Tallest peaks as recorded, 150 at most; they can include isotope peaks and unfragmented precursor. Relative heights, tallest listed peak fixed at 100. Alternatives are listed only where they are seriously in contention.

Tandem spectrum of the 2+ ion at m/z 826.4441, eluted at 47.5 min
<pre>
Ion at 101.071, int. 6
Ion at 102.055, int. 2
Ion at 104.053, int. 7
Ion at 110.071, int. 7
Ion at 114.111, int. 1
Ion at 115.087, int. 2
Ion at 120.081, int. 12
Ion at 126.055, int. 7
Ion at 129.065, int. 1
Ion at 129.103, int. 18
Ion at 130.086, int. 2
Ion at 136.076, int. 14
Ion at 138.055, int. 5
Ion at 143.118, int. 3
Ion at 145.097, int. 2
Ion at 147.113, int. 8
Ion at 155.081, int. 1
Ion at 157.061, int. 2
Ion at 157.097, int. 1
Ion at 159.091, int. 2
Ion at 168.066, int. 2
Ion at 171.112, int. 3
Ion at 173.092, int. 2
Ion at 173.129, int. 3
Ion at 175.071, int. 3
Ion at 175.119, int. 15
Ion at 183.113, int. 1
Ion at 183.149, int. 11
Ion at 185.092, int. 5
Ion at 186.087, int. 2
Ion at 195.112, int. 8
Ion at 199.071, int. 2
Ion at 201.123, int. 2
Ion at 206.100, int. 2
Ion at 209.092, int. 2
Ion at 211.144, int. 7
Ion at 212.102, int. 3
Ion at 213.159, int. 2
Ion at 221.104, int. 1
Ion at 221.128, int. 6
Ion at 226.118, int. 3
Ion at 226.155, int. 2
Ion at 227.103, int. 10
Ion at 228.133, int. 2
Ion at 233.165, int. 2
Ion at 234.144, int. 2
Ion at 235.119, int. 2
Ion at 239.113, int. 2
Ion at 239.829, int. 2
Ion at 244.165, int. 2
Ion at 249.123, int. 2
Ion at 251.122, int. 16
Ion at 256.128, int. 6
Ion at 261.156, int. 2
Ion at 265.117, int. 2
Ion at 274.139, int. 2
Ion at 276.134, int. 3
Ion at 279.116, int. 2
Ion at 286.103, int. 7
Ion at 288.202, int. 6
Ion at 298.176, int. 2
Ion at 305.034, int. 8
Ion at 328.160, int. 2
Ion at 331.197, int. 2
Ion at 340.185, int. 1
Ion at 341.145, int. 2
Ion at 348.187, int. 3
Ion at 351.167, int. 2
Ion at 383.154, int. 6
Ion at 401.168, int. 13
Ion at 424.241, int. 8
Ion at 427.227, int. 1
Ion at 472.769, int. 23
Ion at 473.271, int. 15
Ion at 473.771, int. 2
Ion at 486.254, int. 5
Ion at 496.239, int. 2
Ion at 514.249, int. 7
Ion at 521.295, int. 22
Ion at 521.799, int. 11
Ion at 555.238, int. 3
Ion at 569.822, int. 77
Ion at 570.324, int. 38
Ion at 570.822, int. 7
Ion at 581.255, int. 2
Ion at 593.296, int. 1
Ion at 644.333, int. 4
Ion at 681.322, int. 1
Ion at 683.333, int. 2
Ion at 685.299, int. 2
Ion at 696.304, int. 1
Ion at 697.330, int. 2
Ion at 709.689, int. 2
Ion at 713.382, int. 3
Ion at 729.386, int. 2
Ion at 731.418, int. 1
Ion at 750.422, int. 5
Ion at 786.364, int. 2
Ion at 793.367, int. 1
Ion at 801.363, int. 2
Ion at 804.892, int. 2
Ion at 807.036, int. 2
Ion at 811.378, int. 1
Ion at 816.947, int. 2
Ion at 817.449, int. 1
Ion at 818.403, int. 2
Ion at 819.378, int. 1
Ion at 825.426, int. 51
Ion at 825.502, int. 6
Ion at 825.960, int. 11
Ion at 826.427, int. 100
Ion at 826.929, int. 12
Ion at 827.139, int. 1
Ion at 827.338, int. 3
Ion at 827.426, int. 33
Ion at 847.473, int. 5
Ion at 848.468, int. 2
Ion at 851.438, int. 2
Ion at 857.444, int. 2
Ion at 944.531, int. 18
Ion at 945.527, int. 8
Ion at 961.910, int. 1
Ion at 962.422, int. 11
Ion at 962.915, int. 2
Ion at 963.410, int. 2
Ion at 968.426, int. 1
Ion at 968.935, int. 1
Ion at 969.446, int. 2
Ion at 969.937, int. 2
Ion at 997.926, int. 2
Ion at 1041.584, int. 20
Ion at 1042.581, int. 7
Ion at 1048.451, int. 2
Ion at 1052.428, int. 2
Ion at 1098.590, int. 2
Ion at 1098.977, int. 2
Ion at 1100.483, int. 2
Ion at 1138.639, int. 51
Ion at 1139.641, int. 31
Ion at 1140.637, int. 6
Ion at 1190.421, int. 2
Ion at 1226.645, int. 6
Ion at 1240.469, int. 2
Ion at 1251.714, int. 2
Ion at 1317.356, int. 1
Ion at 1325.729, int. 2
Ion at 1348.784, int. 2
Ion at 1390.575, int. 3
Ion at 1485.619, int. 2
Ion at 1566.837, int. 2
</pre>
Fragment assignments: 175.119 y1; 288.202 y2; 750.422 y6; 847.473 y7; 424.241 y7^2; 944.531 y8; 472.769 y8^2; 1041.584 y9; 521.295 y9^2; 1138.639 y10; 569.822 y10^2; 1251.714 y11; 1348.784 y12; 175.071 b2; 401.168 b4; 514.249 b5; 157.061 b2-H2O; 286.103 b3-H2O; 383.154 b4-H2O; 496.239 b5-H2O; 593.296 b6-H2O; 486.254 a5; 183.149 internal PL-CO; 195.112 internal PP; 209.092 internal EP-H2O; 211.144 internal PL; 227.103 internal EP; 235.119 internal PH; 340.185 internal EPL; 102.055 immonium E; 110.071 immonium H; 473.271 y8^2 iso1; 473.771 y8^2 iso2; 521.799 y9^2 iso1; 570.324 y10^2 iso1; 570.822 y10^2 iso2; 945.527 y8 iso1; 1042.581 y9 iso1; 1139.641 y10 iso1; 1140.637 y10 iso2
Suggested sequence: SSEPLPPPPPHVELR
P(correct): 99%
PTMs: none
Molecular formula: C75H118N20O22
Error: +0.4 ppm
Cleavages seen: 10 of 14
Source protein: Ras-interacting protein 1 (RASIP1, Q5U651)
Stretches of unproven order: P10-E13

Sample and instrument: The sample is from Homo sapiens. Sample details: material: kidney tissue; method: LC-MS/MS, Q Exactive HF. Proteins were digested with trypsin. For these spectra the fragmentation method was HCD.